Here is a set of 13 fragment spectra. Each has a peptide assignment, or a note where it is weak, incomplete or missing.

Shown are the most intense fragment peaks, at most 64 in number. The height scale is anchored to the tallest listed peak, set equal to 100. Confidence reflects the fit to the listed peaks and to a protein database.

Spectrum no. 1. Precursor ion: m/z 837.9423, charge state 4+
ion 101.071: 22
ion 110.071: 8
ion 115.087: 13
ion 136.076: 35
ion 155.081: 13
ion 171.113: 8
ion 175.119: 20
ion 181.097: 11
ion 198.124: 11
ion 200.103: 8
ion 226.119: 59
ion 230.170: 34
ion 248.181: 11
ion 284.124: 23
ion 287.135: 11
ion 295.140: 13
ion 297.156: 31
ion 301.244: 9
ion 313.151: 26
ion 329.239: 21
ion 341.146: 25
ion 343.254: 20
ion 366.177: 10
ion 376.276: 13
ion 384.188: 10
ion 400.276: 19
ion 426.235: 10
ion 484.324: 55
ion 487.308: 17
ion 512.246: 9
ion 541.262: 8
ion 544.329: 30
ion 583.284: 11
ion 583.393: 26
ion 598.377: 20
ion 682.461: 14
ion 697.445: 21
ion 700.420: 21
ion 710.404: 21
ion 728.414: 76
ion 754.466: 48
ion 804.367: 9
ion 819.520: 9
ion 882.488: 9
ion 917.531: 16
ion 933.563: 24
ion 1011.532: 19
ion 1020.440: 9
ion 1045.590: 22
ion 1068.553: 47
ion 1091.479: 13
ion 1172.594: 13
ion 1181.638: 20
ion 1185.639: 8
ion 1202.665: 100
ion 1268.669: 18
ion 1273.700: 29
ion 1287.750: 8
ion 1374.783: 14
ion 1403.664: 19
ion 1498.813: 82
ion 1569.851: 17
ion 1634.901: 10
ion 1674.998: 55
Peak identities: [(175.12, "y1 +R"), (484.32, "y4 +PVL"), (583.39, "y5 +V"), (682.46, "y6 +V"), (819.52, "y7 +H"), (933.56, "y8 +N"), (1202.67, "y11 +PGD"), (1273.70, "y12 +A"), (1498.81, "y14 +PQ"), (1569.85, "y15 +A"), (329.24, "b1 +[TMT6plex]-V"), (400.28, "b2 +A"), (487.31, "b3 +S"), (544.33, "b4 +G"), (728.41, "b6 +PS"), (882.49, "b8 +PG"), (1011.53, "b9 +E"), (1068.55, "b10 +G"), (1181.64, "b11 +I"), (1268.67, "b12 +S"), (1185.64, "y11-NH3"), (710.40, "b6-H2O"), (301.24, "a1"), (700.42, "a6"), (155.08, "internal GP"), (171.11, "internal GI"), (198.12, "internal PQ-CO"), (200.10, "internal AQ"), (226.12, "internal PQ"), (284.12, "internal PGE"), (287.14, "internal QSA"), (295.14, "internal SPQ-H2O"), (297.16, "internal QAP"), (313.15, "internal SPQ"), (341.15, "internal PGEG"), (384.19, "internal PQSA"), (426.24, "internal ISPQ"), (512.25, "internal PQSAQ"), (541.26, "internal PGEGIS"), (583.28, "internal PQSAQA"), (101.07, "imm Q"), (110.07, "imm H"), (230.17, "intact tag")]
Proposed peptide: [TMT6plex]-VASGPSPGEGISPQSAQAPQAPGDNHVVPVLR
Est. probability: 0.99
Alternatives: nothing close
Modifications: a TMT 6/10/11-plex tag on the N-terminus
Elemental formula: C142[13C]4H235N42[15N]O47
Intensity explained: 73%
Precursor neutral mass: 3347.740 Da
Order not fixed by the main ion series: P5-S6, P7-G8, P13-Q17, P19-Q20, P22-D24, P29-L31

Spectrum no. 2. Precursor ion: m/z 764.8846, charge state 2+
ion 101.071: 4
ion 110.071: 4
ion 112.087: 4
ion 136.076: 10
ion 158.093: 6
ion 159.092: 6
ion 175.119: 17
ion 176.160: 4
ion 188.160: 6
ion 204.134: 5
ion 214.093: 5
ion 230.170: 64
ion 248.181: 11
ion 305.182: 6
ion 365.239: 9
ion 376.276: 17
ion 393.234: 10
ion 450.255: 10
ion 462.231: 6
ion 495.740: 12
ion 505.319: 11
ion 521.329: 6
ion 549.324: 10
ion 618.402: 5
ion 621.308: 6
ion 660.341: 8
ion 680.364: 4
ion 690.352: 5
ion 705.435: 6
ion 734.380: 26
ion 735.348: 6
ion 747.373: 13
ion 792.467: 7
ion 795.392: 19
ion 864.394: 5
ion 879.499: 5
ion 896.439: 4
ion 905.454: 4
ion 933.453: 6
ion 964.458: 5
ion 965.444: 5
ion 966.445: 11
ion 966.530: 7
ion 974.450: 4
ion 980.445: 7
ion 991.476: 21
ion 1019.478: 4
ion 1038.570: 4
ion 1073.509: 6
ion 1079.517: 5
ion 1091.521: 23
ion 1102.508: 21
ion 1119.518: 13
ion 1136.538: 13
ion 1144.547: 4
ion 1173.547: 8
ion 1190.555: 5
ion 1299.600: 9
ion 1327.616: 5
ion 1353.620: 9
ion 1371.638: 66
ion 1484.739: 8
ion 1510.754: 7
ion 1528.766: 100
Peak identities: [(175.12, "y1 +R"), (734.38, "y7"), (980.45, "y9 +MD"), (1079.52, "y10 +V"), (1136.54, "y11 +G"), (393.23, "b1 +[TMT6plex]-Y"), (450.26, "b2 +G"), (549.32, "b3 +V"), (680.36, "b4 +M"), (795.39, "b5 +D"), (896.44, "b6 +T"), (158.09, "y1-NH3"), (1119.52, "y11-NH3"), (365.24, "a1"), (521.33, "a3"), (1528.77, "parent"), (101.07, "imm Q"), (112.09, "imm R-NH3"), (136.08, "imm Y"), (230.17, "intact tag")]
Proposed peptide: [TMT6plex]-YGVMDTTTAQGR
Est. probability: 0.99
Alternatives: nothing close
Modifications: a TMT 6/10/11-plex tag on the N-terminus
Elemental formula: C61[13C]4H106N17[15N]O22S
Intensity explained: 46%
Precursor neutral mass: 1527.755 Da
Order not fixed by the main ion series: T7-G11

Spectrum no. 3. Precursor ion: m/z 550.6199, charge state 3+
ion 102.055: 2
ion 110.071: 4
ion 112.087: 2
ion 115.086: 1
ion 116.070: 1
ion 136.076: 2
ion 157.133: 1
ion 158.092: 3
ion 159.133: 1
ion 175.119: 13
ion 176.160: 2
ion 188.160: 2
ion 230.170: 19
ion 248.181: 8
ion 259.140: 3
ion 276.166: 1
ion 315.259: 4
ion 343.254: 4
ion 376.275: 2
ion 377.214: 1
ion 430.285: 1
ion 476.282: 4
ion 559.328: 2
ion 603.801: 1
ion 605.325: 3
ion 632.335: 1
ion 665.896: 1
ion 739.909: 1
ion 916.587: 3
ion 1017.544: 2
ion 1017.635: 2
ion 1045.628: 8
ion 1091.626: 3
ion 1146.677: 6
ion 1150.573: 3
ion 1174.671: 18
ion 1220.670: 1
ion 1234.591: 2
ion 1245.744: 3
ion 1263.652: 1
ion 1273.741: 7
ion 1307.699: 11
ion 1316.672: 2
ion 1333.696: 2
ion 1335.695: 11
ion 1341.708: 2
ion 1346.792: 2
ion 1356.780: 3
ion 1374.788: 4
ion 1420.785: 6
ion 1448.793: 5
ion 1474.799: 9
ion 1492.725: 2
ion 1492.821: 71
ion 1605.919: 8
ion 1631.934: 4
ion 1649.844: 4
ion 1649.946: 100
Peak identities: [(175.12, "y1 +R"), (632.34, "y5"), (1234.59, "b8"), (158.09, "y1-NH3"), (1649.84, "parent"), (102.06, "imm E"), (112.09, "imm R-NH3"), (230.17, "intact tag")]
Proposed peptide: [TMT6plex]-TWSREESELQR
Est. probability: 0.90
Alternatives: nothing close
Modifications: a TMT 6/10/11-plex tag on the N-terminus
Elemental formula: C67[13C]4H113N20[15N]O24
Intensity explained: 12%
Precursor neutral mass: 1648.838 Da
Order not fixed by the main ion series: T1-E6, S7-E8, L9-Q10

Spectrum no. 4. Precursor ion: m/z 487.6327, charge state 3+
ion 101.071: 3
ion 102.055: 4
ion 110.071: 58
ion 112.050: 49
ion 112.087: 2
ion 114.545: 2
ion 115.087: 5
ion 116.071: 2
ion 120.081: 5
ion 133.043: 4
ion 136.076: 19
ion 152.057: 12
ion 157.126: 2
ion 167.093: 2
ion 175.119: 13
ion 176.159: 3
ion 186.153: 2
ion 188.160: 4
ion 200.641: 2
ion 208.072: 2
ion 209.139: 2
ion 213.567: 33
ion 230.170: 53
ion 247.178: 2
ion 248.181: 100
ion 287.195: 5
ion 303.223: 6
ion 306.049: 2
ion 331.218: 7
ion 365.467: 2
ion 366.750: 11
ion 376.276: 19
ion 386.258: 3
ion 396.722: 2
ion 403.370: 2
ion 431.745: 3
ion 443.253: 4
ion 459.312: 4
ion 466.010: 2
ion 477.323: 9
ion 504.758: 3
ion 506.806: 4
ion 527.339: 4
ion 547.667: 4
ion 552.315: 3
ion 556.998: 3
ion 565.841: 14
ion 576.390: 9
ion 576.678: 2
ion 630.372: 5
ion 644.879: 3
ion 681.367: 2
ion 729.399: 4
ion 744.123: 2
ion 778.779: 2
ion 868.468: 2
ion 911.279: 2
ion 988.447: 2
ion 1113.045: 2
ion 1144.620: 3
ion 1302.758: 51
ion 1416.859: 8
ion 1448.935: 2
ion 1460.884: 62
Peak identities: [(376.28, "y1 +K[TMT6plex]"), (477.32, "y2 +T"), (576.39, "y3 +V"), (366.75, "y4^2 +R"), (565.84, "y8^2"), (331.22, "b1 +[TMT6plex]-T"), (527.34, "b3 +PV"), (729.40, "b5 +SD"), (443.25, "b6^2 +R"), (459.31, "y2-H2O"), (868.47, "b6-NH3"), (303.22, "a1"), (1460.88, "parent"), (112.09, "imm R-NH3"), (230.17, "intact tag")]
Proposed peptide: [TMT6plex]-TPVSDRVTK[TMT6plex]
Est. probability: 0.90
Alternatives: nothing close
Modifications: a TMT 6/10/11-plex tag on the N-terminus and a TMT 6/10/11-plex tag on K9
Elemental formula: C58[13C]8H115N15[15N]2O19
Intensity explained: 32%
Precursor neutral mass: 1459.876 Da
Order not fixed by the main ion series: P2-V3, S4-D5

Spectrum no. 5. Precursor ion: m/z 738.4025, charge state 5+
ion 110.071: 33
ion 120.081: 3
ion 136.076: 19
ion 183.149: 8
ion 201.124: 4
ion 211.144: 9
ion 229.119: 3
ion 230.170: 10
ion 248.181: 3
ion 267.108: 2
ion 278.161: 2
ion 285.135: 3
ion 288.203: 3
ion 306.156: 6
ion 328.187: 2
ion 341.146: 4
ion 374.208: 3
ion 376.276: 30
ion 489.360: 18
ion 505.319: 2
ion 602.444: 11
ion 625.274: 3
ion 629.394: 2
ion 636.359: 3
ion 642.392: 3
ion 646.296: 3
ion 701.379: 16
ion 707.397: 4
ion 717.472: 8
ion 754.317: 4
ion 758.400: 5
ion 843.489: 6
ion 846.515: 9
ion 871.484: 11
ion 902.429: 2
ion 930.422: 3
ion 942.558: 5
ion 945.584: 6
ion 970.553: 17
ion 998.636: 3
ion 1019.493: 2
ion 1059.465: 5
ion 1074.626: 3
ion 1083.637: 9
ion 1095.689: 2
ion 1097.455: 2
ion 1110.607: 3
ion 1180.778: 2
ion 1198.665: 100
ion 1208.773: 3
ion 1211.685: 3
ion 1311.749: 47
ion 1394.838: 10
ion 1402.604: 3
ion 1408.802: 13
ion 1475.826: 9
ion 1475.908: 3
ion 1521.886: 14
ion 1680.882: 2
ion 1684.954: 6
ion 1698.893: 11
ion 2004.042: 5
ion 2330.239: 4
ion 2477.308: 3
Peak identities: [(376.28, "y1 +K[TMT6plex]"), (489.36, "y2 +I"), (602.44, "y3 +L"), (717.47, "y4 +D"), (846.52, "y5 +E"), (945.58, "y6 +V"), (1074.63, "y7 +E"), (1211.69, "y8 +H"), (1698.89, "y12"), (2004.04, "y15 +PAH"), (701.38, "b4"), (758.40, "b5 +G"), (871.48, "b6 +I"), (970.55, "b7 +V"), (1083.64, "b8 +L"), (1198.67, "b9 +D"), (1311.75, "b10 +L"), (1408.80, "b11 +P"), (1521.89, "b12 +L"), (1684.95, "b13 +Y"), (2330.24, "b19"), (2477.31, "b20 +F"), (1680.88, "y12-H2O"), (843.49, "a6"), (942.56, "a7"), (183.15, "internal LP-CO"), (201.12, "internal LD-CO"), (211.14, "internal LP"), (229.12, "internal LD"), (267.11, "internal HE"), (285.14, "internal FH"), (306.16, "internal PAH"), (328.19, "internal VLD"), (341.15, "internal PQD"), (374.21, "internal PLY"), (625.27, "internal PQDFH"), (646.30, "internal PAHPQD"), (754.32, "internal PQDFHE"), (110.07, "imm H"), (120.08, "imm F"), (136.08, "imm Y"), (230.17, "intact tag")]
Proposed peptide: [TMT6plex]-RAEDGIVLDLPLYPAHPQDFHEVEDLIK[TMT6plex]
Est. probability: 0.99
Alternatives: nothing close
Modifications: a TMT 6/10/11-plex tag on the N-terminus and a TMT 6/10/11-plex tag on K28
Elemental formula: C163[13C]8H265N39[15N]2O49
Intensity explained: 87%
Precursor neutral mass: 3686.976 Da
Order not fixed by the main ion series: R1-D4, P14-H16, P17-D19

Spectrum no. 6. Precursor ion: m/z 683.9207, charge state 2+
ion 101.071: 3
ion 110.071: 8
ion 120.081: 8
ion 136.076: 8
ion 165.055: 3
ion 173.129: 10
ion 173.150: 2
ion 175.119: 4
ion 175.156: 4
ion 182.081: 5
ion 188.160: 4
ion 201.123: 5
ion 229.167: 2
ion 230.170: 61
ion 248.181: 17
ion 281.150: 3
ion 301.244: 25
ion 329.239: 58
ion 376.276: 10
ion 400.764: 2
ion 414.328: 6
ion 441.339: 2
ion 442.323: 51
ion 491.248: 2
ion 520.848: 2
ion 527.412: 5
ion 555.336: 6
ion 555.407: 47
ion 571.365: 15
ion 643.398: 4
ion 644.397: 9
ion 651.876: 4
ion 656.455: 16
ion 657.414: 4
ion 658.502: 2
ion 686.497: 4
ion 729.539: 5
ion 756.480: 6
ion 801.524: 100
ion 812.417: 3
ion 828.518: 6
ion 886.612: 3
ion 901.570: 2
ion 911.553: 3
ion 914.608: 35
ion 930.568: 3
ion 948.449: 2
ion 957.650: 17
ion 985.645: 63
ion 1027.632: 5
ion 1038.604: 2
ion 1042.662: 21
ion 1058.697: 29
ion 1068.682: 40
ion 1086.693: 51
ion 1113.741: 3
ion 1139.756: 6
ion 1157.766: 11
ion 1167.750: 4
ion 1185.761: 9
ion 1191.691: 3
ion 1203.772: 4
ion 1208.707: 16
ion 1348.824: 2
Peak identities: no ion series assigned
Proposed peptide: unassigned
Precursor neutral mass: 1365.827 Da

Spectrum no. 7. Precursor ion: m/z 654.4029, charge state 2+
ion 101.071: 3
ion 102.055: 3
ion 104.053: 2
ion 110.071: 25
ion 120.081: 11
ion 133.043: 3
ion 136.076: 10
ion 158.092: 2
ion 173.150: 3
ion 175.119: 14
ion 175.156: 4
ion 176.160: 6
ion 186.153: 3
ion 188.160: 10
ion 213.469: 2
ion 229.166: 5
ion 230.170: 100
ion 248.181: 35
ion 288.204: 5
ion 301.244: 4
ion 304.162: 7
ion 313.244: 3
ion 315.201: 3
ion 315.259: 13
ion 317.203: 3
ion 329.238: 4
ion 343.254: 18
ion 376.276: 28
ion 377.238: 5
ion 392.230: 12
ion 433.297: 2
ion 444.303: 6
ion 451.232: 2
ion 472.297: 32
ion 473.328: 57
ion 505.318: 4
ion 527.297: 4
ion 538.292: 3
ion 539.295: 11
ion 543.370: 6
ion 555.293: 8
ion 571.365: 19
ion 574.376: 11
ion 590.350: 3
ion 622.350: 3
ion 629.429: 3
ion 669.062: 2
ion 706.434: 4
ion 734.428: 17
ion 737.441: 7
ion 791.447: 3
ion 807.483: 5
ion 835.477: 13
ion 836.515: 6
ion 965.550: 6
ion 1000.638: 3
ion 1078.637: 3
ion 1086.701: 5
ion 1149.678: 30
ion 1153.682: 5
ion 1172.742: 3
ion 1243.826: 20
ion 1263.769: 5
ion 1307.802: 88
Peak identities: no ion series assigned
Proposed peptide: no peptide assigned
Precursor neutral mass: 1306.791 Da

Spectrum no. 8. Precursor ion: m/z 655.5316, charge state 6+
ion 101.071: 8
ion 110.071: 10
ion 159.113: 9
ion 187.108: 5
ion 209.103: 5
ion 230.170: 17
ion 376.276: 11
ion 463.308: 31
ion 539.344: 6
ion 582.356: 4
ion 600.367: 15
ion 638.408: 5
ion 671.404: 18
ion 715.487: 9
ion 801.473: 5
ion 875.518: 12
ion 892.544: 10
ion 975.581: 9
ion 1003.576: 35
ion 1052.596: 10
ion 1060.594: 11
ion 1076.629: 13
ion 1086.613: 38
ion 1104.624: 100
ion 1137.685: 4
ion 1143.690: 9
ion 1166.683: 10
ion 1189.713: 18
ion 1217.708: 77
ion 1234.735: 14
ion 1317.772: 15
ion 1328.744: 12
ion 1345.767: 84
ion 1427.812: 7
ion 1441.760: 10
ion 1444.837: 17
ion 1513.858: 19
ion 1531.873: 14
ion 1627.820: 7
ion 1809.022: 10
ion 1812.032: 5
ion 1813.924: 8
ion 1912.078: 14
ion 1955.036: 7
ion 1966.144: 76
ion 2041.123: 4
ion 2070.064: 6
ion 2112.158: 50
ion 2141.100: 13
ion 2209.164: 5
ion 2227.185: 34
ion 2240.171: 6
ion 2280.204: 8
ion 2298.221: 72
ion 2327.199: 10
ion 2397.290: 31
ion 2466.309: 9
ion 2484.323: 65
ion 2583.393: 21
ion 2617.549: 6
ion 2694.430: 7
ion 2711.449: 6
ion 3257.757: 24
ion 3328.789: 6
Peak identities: [(376.28, "y1 +K[TMT6plex]"), (463.31, "y2 +S"), (600.37, "y3 +H"), (671.40, "y4 +A"), (1143.69, "y6 +K[TMT6plex]D"), (1912.08, "y13"), (2041.12, "y14 +E"), (2112.16, "y15 +A"), (2227.19, "y16 +D"), (2298.22, "y17 +A"), (2397.29, "y18 +V"), (2484.32, "y19 +S"), (2583.39, "y20 +V"), (2711.45, "y21 +Q"), (715.49, "b2 +[TMT6plex]-K[TMT6plex]Q"), (875.52, "b3 +C[Carbamidomethyl]"), (1003.58, "b4 +Q"), (1104.62, "b5 +T"), (1217.71, "b6 +L"), (1345.77, "b7 +Q"), (1444.84, "b8 +V"), (1531.87, "b9 +S"), (3257.76, "b23"), (3328.79, "b24 +A"), (582.36, "y3-H2O"), (2209.16, "y16-H2O"), (2280.20, "y17-H2O"), (2466.31, "y19-H2O"), (2694.43, "y21-NH3"), (1086.61, "b5-H2O"), (1328.74, "b7-NH3"), (1427.81, "b8-NH3"), (1513.86, "b9-H2O"), (975.58, "a4"), (1076.63, "a5"), (1189.71, "a6"), (1317.77, "a7"), (159.11, "internal VS-CO"), (187.11, "internal VS"), (209.10, "internal AH"), (101.07, "imm Q"), (110.07, "imm H"), (230.17, "intact tag")]
Proposed peptide: [TMT6plex]-K[TMT6plex]QC[Carbamidomethyl]QTLQVSVADAEQRGENALK[TMT6plex]DAHSK[TMT6plex]
Est. probability: 0.99
Alternatives: nothing close
Modifications: a TMT 6/10/11-plex tag on the N-terminus, a TMT 6/10/11-plex tag on K1, carbamidomethylation on C3, a TMT 6/10/11-plex tag on K22 and a TMT 6/10/11-plex tag on K27
Elemental formula: C155[13C]16H287N45[15N]4O53S
Intensity explained: 80%
Precursor neutral mass: 3927.146 Da
Order not fixed by the main ion series: K1-Q2, Q15-L21, K22-D23

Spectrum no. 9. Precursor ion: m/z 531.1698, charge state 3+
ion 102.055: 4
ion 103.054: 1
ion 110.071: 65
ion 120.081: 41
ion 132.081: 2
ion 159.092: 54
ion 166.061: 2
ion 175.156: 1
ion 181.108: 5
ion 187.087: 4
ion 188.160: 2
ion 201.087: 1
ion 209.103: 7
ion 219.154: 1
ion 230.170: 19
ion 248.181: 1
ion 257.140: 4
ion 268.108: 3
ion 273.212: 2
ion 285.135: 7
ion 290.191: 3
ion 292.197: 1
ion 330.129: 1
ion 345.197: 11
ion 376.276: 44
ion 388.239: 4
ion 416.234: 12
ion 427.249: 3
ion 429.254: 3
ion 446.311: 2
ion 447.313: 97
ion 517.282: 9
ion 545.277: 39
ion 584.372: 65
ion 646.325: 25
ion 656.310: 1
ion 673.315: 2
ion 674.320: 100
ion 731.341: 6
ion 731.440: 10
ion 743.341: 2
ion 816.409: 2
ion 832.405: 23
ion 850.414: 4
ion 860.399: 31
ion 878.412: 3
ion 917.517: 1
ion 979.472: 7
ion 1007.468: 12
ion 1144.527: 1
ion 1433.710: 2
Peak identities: no ion series assigned
Proposed peptide: unassigned
Precursor neutral mass: 1590.488 Da

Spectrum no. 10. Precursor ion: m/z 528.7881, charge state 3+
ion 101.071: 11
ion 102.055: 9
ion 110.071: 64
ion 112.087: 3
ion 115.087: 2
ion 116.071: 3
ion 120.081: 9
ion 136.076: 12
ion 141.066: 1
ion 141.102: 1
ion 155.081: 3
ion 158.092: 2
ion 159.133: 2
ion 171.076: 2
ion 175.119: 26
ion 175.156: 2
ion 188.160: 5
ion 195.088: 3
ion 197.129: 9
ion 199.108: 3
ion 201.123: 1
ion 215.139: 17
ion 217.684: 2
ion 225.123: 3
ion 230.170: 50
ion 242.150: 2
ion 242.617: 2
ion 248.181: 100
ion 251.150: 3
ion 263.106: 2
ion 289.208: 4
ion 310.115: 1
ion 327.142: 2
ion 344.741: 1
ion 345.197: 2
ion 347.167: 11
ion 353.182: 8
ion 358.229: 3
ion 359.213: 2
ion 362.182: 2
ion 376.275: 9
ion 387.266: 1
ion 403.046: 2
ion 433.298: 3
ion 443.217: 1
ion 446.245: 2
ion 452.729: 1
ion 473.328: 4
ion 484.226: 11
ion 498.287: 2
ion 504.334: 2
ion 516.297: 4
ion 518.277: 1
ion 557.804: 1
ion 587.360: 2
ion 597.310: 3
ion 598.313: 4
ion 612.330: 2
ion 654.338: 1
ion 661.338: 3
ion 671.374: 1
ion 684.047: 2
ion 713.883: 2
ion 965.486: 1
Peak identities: no ion series assigned
Proposed peptide: no peptide assigned
Precursor neutral mass: 1583.342 Da

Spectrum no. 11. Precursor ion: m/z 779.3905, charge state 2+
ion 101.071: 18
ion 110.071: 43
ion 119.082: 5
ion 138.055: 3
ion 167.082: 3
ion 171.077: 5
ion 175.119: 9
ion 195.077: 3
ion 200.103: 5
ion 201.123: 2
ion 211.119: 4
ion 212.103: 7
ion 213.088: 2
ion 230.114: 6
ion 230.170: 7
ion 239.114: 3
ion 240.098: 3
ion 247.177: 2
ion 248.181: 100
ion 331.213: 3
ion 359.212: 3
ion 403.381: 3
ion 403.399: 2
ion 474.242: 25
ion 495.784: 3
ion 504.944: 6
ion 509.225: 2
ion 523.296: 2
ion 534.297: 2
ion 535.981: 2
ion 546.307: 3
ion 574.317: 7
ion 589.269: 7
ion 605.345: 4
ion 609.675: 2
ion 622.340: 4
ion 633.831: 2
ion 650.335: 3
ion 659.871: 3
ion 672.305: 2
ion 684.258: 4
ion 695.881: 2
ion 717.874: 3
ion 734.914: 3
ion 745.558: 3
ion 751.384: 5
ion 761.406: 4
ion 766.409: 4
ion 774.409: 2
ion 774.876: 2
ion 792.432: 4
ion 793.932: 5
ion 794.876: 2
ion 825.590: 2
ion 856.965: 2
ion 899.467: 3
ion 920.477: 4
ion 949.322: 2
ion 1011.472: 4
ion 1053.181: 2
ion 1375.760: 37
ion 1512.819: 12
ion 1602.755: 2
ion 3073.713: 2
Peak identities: no ion series assigned
Proposed peptide: unassigned
Precursor neutral mass: 1556.766 Da

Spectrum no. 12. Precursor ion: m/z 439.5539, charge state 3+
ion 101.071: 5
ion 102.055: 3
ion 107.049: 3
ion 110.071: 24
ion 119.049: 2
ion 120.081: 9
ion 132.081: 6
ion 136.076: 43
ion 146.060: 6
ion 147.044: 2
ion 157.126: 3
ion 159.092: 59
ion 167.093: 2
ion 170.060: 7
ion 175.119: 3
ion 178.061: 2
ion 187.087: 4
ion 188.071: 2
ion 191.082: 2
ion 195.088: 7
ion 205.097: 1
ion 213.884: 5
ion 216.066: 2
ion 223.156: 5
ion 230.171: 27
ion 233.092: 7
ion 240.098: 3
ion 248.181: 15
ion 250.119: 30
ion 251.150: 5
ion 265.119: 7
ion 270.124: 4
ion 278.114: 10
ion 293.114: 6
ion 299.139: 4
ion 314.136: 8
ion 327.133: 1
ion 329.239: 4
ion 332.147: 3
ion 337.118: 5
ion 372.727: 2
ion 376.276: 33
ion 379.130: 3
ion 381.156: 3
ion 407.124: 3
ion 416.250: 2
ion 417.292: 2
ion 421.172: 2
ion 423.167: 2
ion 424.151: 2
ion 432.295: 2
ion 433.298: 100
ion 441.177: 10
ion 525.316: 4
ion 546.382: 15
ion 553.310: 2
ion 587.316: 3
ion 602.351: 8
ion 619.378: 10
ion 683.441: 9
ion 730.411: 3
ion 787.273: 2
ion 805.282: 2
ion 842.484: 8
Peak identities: no ion series assigned
Proposed peptide: unknown
Precursor neutral mass: 1315.640 Da

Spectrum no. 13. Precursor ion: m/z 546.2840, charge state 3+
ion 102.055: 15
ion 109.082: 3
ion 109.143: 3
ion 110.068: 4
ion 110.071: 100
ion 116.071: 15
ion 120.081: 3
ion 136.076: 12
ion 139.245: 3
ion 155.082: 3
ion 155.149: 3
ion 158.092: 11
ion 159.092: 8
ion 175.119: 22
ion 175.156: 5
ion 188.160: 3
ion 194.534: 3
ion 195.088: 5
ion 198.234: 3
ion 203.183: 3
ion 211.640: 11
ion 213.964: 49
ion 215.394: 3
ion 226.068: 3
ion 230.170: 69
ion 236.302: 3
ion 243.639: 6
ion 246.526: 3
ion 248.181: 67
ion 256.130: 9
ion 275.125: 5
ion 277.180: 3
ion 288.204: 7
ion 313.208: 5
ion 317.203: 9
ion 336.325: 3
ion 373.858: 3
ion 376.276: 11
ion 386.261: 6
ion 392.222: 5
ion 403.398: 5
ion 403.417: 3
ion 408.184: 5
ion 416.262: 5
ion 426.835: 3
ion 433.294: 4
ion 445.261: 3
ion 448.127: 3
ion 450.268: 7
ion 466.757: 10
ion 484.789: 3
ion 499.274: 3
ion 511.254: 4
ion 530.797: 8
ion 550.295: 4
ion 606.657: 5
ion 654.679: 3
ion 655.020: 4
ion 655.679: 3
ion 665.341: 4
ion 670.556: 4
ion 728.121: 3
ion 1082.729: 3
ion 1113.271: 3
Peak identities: no ion series assigned
Proposed peptide: no reliable match
Precursor neutral mass: 1635.830 Da

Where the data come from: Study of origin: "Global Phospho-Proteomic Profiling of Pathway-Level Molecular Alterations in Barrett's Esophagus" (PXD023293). The biological source of the sample is Homo sapiens. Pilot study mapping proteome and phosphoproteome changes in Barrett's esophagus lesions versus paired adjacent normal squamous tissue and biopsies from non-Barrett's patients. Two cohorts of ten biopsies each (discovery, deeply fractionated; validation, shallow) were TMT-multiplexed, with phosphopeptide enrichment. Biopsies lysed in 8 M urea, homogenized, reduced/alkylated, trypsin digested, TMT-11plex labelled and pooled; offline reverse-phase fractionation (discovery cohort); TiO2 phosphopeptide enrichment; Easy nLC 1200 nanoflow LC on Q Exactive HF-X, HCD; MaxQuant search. For digestion, trypsin was used. Recorded on Q Exactive HF-X. Fragment peaks have been charge-reduced to 1+ wherever their charge could be determined.